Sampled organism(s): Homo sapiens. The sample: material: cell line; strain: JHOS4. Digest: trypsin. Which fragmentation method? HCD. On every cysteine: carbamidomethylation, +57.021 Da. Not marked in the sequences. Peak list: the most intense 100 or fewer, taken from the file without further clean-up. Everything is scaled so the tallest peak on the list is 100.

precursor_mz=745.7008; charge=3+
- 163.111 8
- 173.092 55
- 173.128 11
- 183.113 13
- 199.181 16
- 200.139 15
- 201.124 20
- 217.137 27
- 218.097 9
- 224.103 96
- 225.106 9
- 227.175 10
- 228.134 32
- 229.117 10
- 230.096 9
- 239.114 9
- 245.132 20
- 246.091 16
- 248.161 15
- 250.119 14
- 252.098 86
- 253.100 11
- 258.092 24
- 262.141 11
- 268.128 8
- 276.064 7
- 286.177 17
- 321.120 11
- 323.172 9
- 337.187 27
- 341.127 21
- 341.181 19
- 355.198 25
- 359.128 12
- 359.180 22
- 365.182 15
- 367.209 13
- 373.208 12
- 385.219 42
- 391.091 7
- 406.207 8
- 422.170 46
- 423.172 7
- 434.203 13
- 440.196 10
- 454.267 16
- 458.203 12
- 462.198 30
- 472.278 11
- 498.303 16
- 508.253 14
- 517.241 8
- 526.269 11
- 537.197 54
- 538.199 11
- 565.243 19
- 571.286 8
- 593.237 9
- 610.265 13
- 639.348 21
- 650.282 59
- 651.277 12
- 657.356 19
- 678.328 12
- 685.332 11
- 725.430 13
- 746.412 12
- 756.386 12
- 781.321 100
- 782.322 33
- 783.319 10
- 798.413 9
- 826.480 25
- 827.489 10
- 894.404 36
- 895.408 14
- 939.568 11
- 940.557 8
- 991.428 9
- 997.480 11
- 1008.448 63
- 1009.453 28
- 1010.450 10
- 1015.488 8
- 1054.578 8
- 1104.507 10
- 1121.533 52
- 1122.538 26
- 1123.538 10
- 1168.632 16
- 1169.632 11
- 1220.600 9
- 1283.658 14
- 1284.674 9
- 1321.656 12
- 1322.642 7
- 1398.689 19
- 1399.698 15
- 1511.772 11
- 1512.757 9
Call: TALSVGGAPCTVLNIMLDCDK
Reliability: 99%
Elemental formula: C93H159N25O32S3; Matched intensity: 43%; Bonds covered: 15 of 20; From protein: Beta-1,4-galactosyltransferase 7 (B4GALT7, Q9UBV7); Taxon: Homo sapiens; Observed mass: 2234.081 Da
Fragment ions:
781.321 → y6
1008.448 → y8
650.282 → y5
173.092 → b2
537.197 → y4
1121.533 → y9
422.170 → y3
894.404 → y7
782.322 → y6 isotope
1009.453 → y8 isotope
1122.538 → y9 isotope
355.198 → b4-H2O
639.348 → b8-H2O
657.356 → b8
286.177 → b3
454.267 → b5-H2O
895.408 → y7 isotope
1321.656 → y11
373.208 → b4
458.203 → internal-PCTV
997.480 → b11-H2O
262.141 → y2
685.332 → internal-PCTVLN
472.278 → b5
538.199 → y4 isotope
1123.538 → y9 2nd isotope
1010.450 → y8 2nd isotope
1104.507 → y9-NH3
783.319 → y6 2nd isotope
1220.600 → y10
991.428 → y8-NH3
1015.488 → b11
423.172 → y3 isotope
391.091 → internal-DCD